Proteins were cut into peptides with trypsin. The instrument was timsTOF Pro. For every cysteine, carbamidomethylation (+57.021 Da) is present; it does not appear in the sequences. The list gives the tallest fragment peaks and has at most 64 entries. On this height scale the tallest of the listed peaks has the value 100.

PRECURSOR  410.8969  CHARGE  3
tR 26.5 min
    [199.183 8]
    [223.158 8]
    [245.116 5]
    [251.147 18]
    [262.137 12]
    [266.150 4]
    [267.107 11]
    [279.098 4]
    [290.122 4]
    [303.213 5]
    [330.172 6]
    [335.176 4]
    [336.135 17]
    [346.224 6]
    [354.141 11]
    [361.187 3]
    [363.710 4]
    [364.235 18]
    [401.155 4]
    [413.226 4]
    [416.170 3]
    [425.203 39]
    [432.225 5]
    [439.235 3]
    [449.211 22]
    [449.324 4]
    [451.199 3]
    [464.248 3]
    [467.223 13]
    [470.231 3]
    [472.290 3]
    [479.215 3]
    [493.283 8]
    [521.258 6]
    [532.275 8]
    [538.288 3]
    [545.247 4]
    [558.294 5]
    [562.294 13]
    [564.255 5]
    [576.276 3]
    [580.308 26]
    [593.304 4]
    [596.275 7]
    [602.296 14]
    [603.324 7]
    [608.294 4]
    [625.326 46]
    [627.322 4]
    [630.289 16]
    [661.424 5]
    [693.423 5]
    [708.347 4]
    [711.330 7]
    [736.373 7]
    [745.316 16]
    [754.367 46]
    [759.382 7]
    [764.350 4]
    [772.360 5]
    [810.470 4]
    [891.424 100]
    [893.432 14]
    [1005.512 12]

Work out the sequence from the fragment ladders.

Precursor (3+) at m/z 410.8969: neutral mass 1229.669 Da.

Starting from water plus a proton (19.018), the y series reads from the C-terminus:
y2 262.137: +243.119 = a gap, perhaps D + K, or G + W, or R + S
y3 425.203: +163.066 = Y
y4 538.288: +113.085 = L/I
y5 625.326: +87.038 = S
y6 754.367: +129.041 = E
y7 891.424: +137.057 = H
Delta (MH+ - last y): 339.25 = unidentified residues

These steps get as far as [339.25 Da]HESLY[243.119 Da], leaving the gaps open. Mass does not tell L from I, so L stands for either.

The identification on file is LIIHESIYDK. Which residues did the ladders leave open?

LII weighs 339.252, for the gap of 339.25.
DK weighs 243.122, for the gap of 243.119.
The whole peptide comes to 1229.666 Da, against 1229.669 measured.

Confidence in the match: very high, 99%
Fragment assignments: 199.18 is a2; 245.12 is y2-NH3; 262.14 is y2; 354.14 is int(HES); 364.24 is int(IIH); 425.20 is y3; 467.22 is int(IHES); 479.22 is int(SIYD); 521.26 is y4-NH3; 538.29 is y4; 608.29 is y5-NH3; 625.33 is y5; 754.37 is y6; 891.42 is y7